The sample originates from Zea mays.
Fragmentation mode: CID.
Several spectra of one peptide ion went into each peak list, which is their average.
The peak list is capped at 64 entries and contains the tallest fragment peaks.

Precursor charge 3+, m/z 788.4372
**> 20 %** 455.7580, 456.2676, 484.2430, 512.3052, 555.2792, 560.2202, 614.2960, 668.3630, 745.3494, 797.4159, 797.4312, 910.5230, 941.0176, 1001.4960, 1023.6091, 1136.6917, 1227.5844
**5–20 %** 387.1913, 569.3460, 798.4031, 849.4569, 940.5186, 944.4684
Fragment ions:
m/z 387.19: y3+
m/z 484.24: y4+
m/z 555.28: y5+
m/z 668.36: y6+
m/z 797.42: y7+
m/z 944.47: y8+
m/z 1001.50: y9+
m/z 1227.58: y11+
m/z 614.30: y11++
m/z 797.43: b9+
m/z 910.52: b10+
m/z 455.76: b10++
m/z 1023.61: b11+
m/z 512.31: b11++
m/z 1136.69: b12+
m/z 940.52: b19++
m/z 560.22: int(PEGFE)
m/z 456.27: b10++ isotope
m/z 941.02: b19++ isotope
Peptide call: KGGLN[+0.9840]VGAVLILPEGFELAPPDR (99%)
Modified residues: deamidation on N5
Theoretical neutral mass: 2362.2896 Da
Cleavages seen: 11 of 22
Protein: Cytochrome f (petA, P46617)
Position in protein: 101-123
Taxon: Zea mays
Stretches of unproven order: K1-V9, P13-E14, P21-R23